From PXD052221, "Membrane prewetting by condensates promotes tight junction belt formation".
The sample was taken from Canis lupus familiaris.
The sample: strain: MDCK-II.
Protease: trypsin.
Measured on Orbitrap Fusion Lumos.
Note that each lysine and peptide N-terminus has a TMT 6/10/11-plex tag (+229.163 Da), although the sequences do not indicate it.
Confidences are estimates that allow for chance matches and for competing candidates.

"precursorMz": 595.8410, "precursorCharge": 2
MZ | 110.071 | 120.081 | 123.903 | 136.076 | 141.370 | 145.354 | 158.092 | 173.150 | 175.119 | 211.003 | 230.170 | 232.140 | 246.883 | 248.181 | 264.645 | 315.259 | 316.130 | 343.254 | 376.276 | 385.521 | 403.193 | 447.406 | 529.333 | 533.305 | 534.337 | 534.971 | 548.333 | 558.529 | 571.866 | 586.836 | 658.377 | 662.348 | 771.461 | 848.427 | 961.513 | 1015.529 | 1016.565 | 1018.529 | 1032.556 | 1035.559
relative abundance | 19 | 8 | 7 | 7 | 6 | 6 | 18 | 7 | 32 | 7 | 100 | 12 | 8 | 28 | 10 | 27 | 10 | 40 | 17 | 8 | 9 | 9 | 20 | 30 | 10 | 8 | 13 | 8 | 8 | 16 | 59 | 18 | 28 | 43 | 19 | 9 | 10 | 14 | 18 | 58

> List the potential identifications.
LWEISTGR
Match confidence: almost certain

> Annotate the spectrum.
158.092 → y1-17
175.119 → y1
230.170 → tag ion
232.140 → y2
315.259 → a1
316.130 → int(WE)
343.254 → b1
403.193 → y4-17
529.333 → b2
533.305 → y5
586.836 → prec-18(2+)
658.377 → b3
662.348 → y6
771.461 → b4
848.427 → y7
1016.565 → b7